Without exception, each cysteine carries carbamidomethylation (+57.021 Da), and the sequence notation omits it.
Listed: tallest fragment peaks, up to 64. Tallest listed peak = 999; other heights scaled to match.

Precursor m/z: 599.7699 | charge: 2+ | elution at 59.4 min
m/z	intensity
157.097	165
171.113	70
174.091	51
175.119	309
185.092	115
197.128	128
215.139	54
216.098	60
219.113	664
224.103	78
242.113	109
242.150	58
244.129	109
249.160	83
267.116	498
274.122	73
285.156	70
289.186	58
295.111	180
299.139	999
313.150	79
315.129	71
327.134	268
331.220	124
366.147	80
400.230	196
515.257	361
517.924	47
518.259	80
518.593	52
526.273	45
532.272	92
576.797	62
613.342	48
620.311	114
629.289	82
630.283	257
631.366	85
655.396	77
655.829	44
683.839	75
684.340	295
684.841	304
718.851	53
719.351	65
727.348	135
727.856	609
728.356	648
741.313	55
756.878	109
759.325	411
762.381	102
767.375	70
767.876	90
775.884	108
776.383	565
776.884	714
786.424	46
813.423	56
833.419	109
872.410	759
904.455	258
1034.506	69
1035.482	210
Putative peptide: YYLEDDRPAG (99%)
Share of listed intensity explained: 30%
Bond coverage: 7 of 9
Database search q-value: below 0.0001
Protein match: NAD-dependent epimerase/dehydratase domain-containing protein (SPO2421, Q5LQR7)
Organism: Ruegeria pomeroyi
Annotated peaks:
y3: 244.129
y4: 400.230
y5: 515.257
y6: 630.283
y7: 759.325
y8: 872.410
y9: 1035.482
b2: 327.134
y7-18: 741.313
a2: 299.139

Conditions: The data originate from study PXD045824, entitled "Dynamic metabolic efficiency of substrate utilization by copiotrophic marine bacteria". Organisms in this study: Alteromonas macleodii and Ruegeria pomeroyi DSS-3. Recorded for this sample: strain: DSS-3; material: cells; medium: glucose + acetate. The enzyme used for digestion was trypsin. Acquired on Orbitrap Fusion.